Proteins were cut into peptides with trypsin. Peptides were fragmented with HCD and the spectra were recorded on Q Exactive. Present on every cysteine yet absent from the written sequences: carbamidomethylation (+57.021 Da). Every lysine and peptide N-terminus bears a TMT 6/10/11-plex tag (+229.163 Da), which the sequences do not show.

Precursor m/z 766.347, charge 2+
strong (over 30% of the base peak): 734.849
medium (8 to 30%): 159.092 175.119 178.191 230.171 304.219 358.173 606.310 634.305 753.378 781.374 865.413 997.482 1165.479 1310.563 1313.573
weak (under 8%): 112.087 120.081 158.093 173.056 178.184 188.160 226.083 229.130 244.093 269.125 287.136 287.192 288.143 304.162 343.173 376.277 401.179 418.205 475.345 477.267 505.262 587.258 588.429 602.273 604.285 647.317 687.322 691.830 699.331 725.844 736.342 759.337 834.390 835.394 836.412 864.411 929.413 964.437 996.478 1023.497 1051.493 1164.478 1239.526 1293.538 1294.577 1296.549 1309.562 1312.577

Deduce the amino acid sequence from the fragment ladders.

Charge 2+ and m/z 766.347 put the neutral mass of the precursor at 1530.679 Da.

y fragments, read from the C-terminus, starting with one water and one proton (19.018):
y1 175.119: +156.101 = R
y2 304.162: +129.043 = E
y3 418.205: +114.043 = N
y4 604.285: +186.080 = W
Last y -> MH+ (whole peptide): 927.40 = a gap, left open

From a start of one proton (1.007), the b ions read from the N-terminal end:
b1 287.192: +286.185 = G with the terminal +229.16
b(n) 505.262: +218.070 = a gap consistent with A + M(+15.99), or M + S
b(n) 634.305: +129.043 = E
b(n) 781.374: +147.069 = F

Given the precursor mass, the b ion at 781.374 and the y ion at 604.285 break bonds that are 147.03 apart: M(+15.99)

These steps get as far as G[218.070 Da]EFM(ox)WNER, leaving the gaps open.

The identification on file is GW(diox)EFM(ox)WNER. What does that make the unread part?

W(diox) weighs 218.069, for the gap of 218.070.
The peptide's calculated mass is 1530.676 Da.

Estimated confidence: 90%
Explained peaks: 175.119 (y1), 304.162 (y2), 418.205 (y3), 604.285 (y4), 287.192 (b1), 505.262 (b2), 634.305 (b3), 781.374 (b4), 158.093 (y1-NH3), 287.136 (y2-NH3), 401.179 (y3-NH3), 587.258 (y4-NH3), 687.322 (y5-CH4SO), 834.390 (y6-CH4SO), 864.411 (b5-CH4SO), 477.267 (a2), 606.310 (a3), 753.378 (a4), 112.087 (imm(R-NH3)), 120.081 (imm(F)), 159.092 (imm(W)), 230.171 (cleaved tag)